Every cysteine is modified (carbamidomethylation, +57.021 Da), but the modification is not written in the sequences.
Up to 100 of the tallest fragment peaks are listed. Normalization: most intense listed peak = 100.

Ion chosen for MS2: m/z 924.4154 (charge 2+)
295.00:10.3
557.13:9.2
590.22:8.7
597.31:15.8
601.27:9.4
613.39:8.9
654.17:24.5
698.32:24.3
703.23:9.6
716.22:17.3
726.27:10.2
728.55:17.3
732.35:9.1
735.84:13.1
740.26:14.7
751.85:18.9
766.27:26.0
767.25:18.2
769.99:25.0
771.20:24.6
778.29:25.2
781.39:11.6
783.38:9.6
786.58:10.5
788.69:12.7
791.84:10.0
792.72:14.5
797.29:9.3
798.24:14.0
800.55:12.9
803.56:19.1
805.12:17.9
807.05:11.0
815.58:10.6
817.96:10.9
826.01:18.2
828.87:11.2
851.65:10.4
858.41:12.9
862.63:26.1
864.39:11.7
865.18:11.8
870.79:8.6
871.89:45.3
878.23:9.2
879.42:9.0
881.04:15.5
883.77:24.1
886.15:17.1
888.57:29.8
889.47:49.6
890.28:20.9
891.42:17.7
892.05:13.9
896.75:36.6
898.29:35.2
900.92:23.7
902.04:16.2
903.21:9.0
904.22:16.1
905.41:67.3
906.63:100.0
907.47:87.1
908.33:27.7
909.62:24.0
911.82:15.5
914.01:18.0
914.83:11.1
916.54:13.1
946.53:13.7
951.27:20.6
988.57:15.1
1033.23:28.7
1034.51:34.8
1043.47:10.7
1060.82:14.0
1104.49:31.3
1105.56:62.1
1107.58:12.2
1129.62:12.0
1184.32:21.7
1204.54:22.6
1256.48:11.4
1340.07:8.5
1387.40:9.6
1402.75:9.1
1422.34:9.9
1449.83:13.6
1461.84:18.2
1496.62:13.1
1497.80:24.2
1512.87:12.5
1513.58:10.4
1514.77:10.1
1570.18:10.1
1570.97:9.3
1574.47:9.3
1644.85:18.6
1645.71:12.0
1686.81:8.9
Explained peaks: y6 601.27; y8 +SD 803.56; y11 +AET 1104.49; b15 1644.85; b6-H2O 726.27; b7-H2O 797.29; b7-NH3 798.24; b14-H2O 1513.58; y7 or a6 716.22; b14-H2O 13C 1514.77; b15 13C 1645.71
Call: EEENNQAETSDGNIIGK
P(correct): 90%
Molecular formula: C73H118N22O34
Calculated monoisotopic mass: 1846.8181 Da
Precursor mass error: -1.0 ppm
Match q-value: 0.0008
Organism: Ceratopteris richardii
Stretches of unproven order: E1-Q6, A7-T9, S10-D11, G12-I15, G16-K17

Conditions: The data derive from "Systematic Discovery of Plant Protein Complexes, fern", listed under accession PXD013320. Sample origin: Ceratopteris richardii. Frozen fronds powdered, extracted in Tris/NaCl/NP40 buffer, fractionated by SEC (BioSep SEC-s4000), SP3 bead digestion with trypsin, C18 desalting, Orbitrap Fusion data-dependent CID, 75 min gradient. The peptides result from digestion with trypsin. The peptides were measured on Orbitrap Fusion. MS2 resolution: low (0.5 m/z tolerance).